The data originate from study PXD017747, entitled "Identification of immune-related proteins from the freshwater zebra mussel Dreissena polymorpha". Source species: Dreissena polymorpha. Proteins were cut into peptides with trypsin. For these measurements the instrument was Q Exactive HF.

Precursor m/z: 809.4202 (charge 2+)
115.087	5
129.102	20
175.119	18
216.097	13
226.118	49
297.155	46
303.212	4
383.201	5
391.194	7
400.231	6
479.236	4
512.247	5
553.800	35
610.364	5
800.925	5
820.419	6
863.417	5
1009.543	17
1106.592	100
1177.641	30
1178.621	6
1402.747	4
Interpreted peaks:
y10: 1106.59
int. QP: 226.12
int. PQA: 297.16
y10^2: 553.80
y11: 1177.64
y1: 175.12
y9: 1009.54
b2: 216.10
y3: 400.23
b5: 512.25
y5: 610.36
y3-17: 383.20
y13: 1402.75
Plausible peptides:
1) SQPQAPPSSQPLPQR | firm, 99%
Theoretical neutral mass: 1616.8271 Da
Bond coverage: 7 of 14
Protein match: non-specific serine/threonine protein kinase (DPMN_155903, A0A9D4FTF0)
Protein positions: 431-445
Precursor neutral mass: 1616.826 Da
Residues the ladder does not order: S1-Q2, P3-Q4, P7-Q10, P11-L12, P13-Q14